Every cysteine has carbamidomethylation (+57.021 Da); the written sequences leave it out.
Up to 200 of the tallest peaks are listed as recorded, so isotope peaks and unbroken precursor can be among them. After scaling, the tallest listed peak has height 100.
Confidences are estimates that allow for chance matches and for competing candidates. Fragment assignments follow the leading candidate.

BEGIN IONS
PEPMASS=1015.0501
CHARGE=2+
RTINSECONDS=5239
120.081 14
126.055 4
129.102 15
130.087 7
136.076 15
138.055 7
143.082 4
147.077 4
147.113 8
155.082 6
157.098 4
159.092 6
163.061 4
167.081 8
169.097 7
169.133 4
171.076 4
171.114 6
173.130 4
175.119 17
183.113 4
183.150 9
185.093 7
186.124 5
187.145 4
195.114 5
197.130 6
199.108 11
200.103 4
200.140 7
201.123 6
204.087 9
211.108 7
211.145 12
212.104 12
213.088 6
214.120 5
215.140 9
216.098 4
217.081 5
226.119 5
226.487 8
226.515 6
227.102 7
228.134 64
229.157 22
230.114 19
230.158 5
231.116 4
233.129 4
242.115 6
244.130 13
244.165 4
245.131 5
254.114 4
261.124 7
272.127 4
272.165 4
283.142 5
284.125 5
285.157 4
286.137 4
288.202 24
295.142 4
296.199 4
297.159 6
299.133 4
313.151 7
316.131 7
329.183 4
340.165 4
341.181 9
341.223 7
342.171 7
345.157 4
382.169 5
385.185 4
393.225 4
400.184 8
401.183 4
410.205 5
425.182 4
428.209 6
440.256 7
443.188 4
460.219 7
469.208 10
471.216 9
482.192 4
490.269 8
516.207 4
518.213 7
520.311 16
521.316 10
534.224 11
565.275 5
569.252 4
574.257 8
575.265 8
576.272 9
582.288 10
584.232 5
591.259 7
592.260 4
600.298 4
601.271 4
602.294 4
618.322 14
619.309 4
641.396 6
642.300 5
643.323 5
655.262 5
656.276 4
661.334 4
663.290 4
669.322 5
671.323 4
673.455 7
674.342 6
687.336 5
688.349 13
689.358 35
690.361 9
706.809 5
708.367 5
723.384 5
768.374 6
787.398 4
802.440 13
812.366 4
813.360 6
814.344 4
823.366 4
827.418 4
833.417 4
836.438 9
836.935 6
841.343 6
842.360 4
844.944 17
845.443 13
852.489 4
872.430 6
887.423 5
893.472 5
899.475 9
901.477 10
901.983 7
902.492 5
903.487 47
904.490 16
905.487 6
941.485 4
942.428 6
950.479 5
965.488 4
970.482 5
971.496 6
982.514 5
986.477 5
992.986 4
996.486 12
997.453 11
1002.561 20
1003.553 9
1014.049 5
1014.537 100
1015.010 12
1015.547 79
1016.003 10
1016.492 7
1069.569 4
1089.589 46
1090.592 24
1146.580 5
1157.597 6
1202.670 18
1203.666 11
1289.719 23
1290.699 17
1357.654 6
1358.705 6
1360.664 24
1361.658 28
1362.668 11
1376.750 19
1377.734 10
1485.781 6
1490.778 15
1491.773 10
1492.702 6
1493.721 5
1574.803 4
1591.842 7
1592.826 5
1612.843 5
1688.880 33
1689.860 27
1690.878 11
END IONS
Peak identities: 171.11 = int. PT-28, 173.13 = int. SL-28, 175.12 = y1, 183.11 = int. SL-18, 183.15 = int. LP-28, 187.15 = int. TL-28, 197.13 = int. TL-18, 199.11 = int. PT, 200.10 = int. AQ, 200.14 = a2, 201.12 = int. SL, 211.11 = b2-17, 211.15 = int. LP, 215.14 = int. TL, 216.10 = int. TN, 228.13 = b2, 288.20 = y2, 295.14 = int. PTN-18, 313.15 = int. PTN, 341.22 = b3, 400.18 = int. PTNS, 490.27 = y4, 600.30 = int. PTNSSL, 618.32 = y5, 689.36 = y6, 690.36 = y6 M+1, 802.44 = y7, 827.42 = b8, 836.44 = y16-17^2, 836.94 = y16-17^2 M+1, 844.94 = y16^2, 845.44 = y16^2 M+1, 901.48 = y17^2, 901.98 = y17^2 M+1, 902.49 = y17^2 M+2, 903.49 = y8, 904.49 = y8 M+1, 905.49 = y8 M+2, 1002.56 = y9, 1089.59 = y10, 1090.59 = y10 M+1, 1202.67 = y11, 1203.67 = y11 M+1, 1289.72 = y12, 1376.75 = y13, 1490.78 = y14, 1491.77 = y14 M+1, 1574.80 = y15-17, 1591.84 = y15, 1688.88 = y16
Plausible peptides:
1) LNLPTNSSLSVTLAQSDLR: 99%
Modified residues: none | Chemical formula: C86H149N25O31 | Monoisotopic mass: 2028.0851 Da | Share of listed intensity explained: 36% | Bond coverage: 16 of 18 | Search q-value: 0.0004 | Order taken from the database: L1-N2, S16-D17

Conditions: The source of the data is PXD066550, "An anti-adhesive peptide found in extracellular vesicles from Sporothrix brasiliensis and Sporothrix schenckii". The specimen is from Sporothrix sp. enzyme=trypsin. The instrument was Orbitrap Exploris 480, and the fragmentation method was HCD.